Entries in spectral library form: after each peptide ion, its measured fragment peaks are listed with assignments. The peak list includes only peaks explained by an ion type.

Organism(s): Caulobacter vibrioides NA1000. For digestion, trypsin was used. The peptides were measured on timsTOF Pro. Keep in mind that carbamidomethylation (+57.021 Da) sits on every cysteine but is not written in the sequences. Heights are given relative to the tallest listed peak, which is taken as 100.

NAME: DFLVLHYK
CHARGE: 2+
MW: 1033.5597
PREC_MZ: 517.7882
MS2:
235.11|69% "a2",
263.10|10% "b2",
310.18|19% "y2",
330.19|6% "y5^2+",
350.22|46% "internal VLH",
376.18|19% "b3",
386.74|20% "y6^2+",
414.21|22% "internal LHY",
447.23|92% "y3",
460.27|6% "y7^2+",
463.30|12% "internal LVLH",
475.26|9% "b4",
513.28|26% "internal VLHY",
560.31|83% "y4",
659.39|76% "y5",
772.47|100% "y6"
END
Estimated confidence: firm

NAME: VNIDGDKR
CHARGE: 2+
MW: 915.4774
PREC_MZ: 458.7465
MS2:
197.09|3% "b2-NH3",
214.12|5% "b2",
228.13|2% "internal NI",
303.21|53% "y2",
401.17|3% "internal IDGD",
409.21|7% "y7^2+",
418.24|4% "y3",
475.26|30% "y4",
572.27|6% "y5-H2O",
573.27|8% "y5-NH3",
590.29|100% "y5",
685.37|8% "y6-H2O",
703.37|54% "y6",
800.39|18% "y7-NH3",
817.42|52% "y7"
END
Estimated confidence: firm